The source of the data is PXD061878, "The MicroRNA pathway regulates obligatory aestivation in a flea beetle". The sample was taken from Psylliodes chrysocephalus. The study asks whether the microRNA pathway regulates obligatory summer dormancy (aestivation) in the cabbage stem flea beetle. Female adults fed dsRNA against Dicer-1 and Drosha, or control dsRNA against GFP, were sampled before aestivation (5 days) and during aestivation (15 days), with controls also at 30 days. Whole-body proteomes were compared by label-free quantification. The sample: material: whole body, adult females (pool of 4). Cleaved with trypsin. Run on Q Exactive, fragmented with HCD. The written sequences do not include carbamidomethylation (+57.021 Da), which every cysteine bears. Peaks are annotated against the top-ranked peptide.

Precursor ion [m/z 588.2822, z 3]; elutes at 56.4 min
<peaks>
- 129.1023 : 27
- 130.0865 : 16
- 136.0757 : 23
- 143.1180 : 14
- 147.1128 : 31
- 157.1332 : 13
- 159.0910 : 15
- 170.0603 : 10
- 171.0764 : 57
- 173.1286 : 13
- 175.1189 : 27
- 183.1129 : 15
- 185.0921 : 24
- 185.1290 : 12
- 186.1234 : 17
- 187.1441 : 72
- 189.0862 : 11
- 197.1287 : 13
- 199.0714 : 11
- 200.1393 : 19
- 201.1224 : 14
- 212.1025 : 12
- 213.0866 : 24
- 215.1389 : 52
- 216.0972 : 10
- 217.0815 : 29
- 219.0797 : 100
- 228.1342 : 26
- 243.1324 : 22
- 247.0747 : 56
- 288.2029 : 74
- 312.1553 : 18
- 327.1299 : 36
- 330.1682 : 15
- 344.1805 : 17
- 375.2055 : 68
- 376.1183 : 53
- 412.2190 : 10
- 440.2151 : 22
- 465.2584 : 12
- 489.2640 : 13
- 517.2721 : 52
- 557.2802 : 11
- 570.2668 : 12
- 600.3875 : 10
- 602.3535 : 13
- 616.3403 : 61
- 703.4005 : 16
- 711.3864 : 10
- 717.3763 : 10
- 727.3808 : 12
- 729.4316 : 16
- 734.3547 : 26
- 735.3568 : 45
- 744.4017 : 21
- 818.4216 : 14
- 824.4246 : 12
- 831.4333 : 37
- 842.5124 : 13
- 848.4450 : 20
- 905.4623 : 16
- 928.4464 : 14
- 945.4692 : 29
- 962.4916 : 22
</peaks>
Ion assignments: y1 (175.1189); a2 (219.0797); b2 (247.0747); y2 (288.2029); int. EIS-H2O (312.1553); int. EIS (330.1682); b3 (376.1183); y4 (517.2721); y5 (616.3403); y6-NH3 (727.3808); y6 (744.4017); y7 (831.4333); y8-NH3 (928.4464); y8 (945.4692)
Match: DMEISELNSQVNDLR 99%
Modified residues: none
Formula: C71H119N21O29S
Error: +2.5 ppm
Share of listed intensity explained: 35%
Bond coverage: 9 of 14
Source protein: Troponin I (PSYICH_LOCUS2233, A0A9P0G8B0)
Location: 121-135
Species: Psylliodes chrysocephalus
Precursor neutral mass: 1761.825 Da
Residues the ladder does not order: D1-M2, I4-L7, N12-D13
Probably mixed in: DPNLFPDPMK/2 at m/z 587.28, with y1 (147.1128); b2 (213.0866); b3 (327.1299); y3 (375.2055); b4 (440.2151); y6 (734.3547)